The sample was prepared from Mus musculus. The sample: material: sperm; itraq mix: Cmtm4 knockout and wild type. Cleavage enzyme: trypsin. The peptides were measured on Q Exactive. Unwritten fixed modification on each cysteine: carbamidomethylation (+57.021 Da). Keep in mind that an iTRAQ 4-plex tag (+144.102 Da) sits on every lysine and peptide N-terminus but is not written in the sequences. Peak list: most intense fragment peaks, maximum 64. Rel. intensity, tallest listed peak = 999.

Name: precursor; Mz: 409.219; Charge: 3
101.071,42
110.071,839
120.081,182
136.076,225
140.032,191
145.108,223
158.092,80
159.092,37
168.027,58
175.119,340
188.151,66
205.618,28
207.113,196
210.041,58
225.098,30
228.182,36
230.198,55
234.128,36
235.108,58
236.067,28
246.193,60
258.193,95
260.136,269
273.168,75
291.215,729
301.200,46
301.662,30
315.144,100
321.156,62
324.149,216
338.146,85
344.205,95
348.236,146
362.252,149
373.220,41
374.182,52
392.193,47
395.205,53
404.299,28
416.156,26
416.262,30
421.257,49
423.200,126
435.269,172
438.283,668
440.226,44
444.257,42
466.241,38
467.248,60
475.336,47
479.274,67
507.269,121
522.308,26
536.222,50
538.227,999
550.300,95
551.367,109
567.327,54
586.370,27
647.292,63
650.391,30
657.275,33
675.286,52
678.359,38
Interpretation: DYDHLFK
Match confidence: firm
Next best: none
Modified residues: only the fixed ones
Theoretical neutral mass: 1224.6383 Da
Intensity explained: 57%
Bonds covered: 6 of 6
Protein's organism: Mus musculus
Measured neutral mass: 1224.635 Da
Identified fragments:
* 291.22 = y1+
* 438.28 = y2+
* 551.37 = y3+
* 260.14 = b1+
* 423.20 = b2+
* 538.23 = b3+
* 675.29 = b4+
* 338.15 = b4++
* 421.26 = y2-NH3+
* 657.28 = b4-H2O+
* 395.21 = a2+
* 647.29 = a4+
* 416.16 = int. YDH
* 110.07 = immonium H
* 120.08 = immonium F
* 136.08 = immonium Y
* 145.11 = whole tag